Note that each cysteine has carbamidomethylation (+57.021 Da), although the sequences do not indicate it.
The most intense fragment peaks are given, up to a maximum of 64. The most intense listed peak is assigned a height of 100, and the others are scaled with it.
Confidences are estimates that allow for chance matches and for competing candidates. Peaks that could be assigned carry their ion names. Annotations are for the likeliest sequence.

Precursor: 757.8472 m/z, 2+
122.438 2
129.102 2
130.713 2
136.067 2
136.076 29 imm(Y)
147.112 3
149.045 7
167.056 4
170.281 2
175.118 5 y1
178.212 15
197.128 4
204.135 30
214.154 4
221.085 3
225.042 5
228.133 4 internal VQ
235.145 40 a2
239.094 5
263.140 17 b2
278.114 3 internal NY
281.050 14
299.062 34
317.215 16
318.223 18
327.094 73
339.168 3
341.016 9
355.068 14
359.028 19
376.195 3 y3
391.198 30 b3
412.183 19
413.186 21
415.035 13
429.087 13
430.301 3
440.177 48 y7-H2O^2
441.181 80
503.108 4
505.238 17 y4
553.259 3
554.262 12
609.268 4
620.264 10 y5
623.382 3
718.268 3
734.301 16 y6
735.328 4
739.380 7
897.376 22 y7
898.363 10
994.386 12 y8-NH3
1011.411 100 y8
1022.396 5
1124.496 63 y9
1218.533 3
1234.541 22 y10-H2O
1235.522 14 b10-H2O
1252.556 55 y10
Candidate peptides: {"YVQINYNDENSR": "very high, 99%"}
Mods: none; Elemental formula: C64H95N19O24; Share of listed intensity explained: 51%; Bonds covered: 9 of 11; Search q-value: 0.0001; Protein match: Uncharacterized protein LOC113501752 (LOC113501752, A0A7E5WDI8); Protein positions: 91-102; Observed mass: 1513.680 Da; Order not fixed by the main ion series: Y1-V2, N10-S11

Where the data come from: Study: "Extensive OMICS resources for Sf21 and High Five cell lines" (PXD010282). Species in the dataset: Spodoptera frugiperda and Trichoplusia ni. The sample: strain: High Five; material: cells; extract: tryptic peptides, high pH reversed-phase prefractionated; method: MaxQuant Andromeda peak list, HCD FTMS. The digesting enzyme was trypsin. Fragment peaks have been charge-reduced to 1+ wherever their charge could be determined.